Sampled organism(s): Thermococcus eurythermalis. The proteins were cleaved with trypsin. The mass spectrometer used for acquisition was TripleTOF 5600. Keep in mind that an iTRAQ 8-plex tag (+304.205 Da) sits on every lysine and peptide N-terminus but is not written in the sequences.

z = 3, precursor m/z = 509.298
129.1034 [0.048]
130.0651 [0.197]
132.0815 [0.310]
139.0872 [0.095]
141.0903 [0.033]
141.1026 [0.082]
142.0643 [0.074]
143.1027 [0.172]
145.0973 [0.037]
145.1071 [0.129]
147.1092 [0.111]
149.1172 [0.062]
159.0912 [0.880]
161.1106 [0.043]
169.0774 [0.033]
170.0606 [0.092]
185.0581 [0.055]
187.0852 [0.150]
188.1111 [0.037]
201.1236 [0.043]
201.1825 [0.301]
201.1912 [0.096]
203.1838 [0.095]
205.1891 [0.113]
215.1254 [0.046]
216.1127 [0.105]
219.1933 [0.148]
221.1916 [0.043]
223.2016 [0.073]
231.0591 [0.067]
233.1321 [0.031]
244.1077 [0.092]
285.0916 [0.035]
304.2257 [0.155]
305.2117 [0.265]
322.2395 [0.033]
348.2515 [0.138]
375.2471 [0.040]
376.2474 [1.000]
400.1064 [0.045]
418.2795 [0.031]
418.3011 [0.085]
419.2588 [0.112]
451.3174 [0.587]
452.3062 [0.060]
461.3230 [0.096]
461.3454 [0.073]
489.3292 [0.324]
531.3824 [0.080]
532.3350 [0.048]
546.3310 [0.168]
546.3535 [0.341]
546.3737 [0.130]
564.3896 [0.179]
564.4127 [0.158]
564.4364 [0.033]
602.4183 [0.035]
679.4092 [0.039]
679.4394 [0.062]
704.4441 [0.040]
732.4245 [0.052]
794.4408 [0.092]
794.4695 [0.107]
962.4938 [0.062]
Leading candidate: ALGWDDLK
Certainty: 0.99
PTMs: only the fixed ones
Chemical formula: C56[13C]14H112N16[15N]2O19
Intensity explained: 51%
Bonds covered: 7 of 7
Observed mass: 1524.872 Da
Residues whose order the peaks leave open: none
Assignments:
129.1034 [0.048] unknown
130.0651 [0.197] unknown
132.0815 [0.310] unknown
139.0872 [0.095] unknown
141.0903 [0.033] unknown
141.1026 [0.082] unknown
142.0643 [0.074] unknown
143.1027 [0.172] unknown
145.0973 [0.037] unknown
145.1071 [0.129] unknown
147.1092 [0.111] unknown
149.1172 [0.062] unknown
159.0912 [0.880] immonium W
161.1106 [0.043] unknown
169.0774 [0.033] unknown
170.0606 [0.092] unknown
185.0581 [0.055] unknown
187.0852 [0.150] unknown
188.1111 [0.037] unknown
201.1236 [0.043] unknown
201.1825 [0.301] unknown
201.1912 [0.096] unknown
203.1838 [0.095] unknown
205.1891 [0.113] unknown
215.1254 [0.046] unknown
216.1127 [0.105] int(GW-CO)
219.1933 [0.148] unknown
221.1916 [0.043] unknown
223.2016 [0.073] unknown
231.0591 [0.067] int(DD)
233.1321 [0.031] unknown
244.1077 [0.092] int(GW)
285.0916 [0.035] unknown
304.2257 [0.155] unknown
305.2117 [0.265] tag ion
322.2395 [0.033] unknown
348.2515 [0.138] a1
375.2471 [0.040] unknown
376.2474 [1.000] b1
400.1064 [0.045] unknown
418.2795 [0.031] unknown
418.3011 [0.085] unknown
419.2588 [0.112] unknown
451.3174 [0.587] y1
452.3062 [0.060] unknown
461.3230 [0.096] unknown
461.3454 [0.073] a2
489.3292 [0.324] b2
531.3824 [0.080] unknown
532.3350 [0.048] unknown
546.3310 [0.168] unknown
546.3535 [0.341] b3
546.3737 [0.130] unknown
564.3896 [0.179] unknown
564.4127 [0.158] y2
564.4364 [0.033] unknown
602.4183 [0.035] unknown
679.4092 [0.039] unknown
679.4394 [0.062] y3
704.4441 [0.040] a4
732.4245 [0.052] b4
794.4408 [0.092] unknown
794.4695 [0.107] y4
962.4938 [0.062] b6